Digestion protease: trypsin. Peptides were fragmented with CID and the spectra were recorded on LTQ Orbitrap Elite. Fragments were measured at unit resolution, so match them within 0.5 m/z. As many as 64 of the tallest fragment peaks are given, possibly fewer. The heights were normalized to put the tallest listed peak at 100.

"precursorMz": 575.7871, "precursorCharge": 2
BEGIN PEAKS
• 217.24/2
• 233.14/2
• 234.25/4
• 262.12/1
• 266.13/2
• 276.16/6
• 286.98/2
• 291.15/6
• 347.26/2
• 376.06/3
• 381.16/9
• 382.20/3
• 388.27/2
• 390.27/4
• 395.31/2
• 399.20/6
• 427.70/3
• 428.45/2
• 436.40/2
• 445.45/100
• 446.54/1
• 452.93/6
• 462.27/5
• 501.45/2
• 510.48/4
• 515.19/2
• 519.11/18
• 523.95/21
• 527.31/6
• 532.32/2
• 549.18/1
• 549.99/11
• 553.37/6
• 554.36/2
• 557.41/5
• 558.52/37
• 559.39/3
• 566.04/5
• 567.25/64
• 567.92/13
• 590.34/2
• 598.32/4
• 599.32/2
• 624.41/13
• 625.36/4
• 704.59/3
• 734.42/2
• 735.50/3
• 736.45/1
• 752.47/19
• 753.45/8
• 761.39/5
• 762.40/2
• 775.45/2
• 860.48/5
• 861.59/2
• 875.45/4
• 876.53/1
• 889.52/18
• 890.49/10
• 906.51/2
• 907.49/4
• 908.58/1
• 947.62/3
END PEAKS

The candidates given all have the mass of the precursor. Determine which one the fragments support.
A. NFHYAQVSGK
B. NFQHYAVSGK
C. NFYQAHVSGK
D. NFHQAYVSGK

D, sequence NFHQAYVSGK. For the b and y ions, the match counts are 12 for A, 12 for B, 14 for C and 16 for D.

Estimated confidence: 99%
Peak annotations:
291.15: y3
390.27: y4
553.37: y5
624.41: y6
752.47: y7
889.52: y8
445.45: y8^2
519.11: y9^2
399.20: b3
527.31: b4
598.32: b5
761.39: b6
860.48: b7
947.62: b8
735.50: y7-NH3
381.16: b3-H2O
234.25: a2
567.25: precursor-H2O^2
554.36: y5 M+1
599.32: b5 M+1
625.36: y6 M+1
736.45: y7-NH3 M+1
753.45: y7 M+1
762.40: b6 M+1
861.59: b7 M+1
890.49: y8 M+1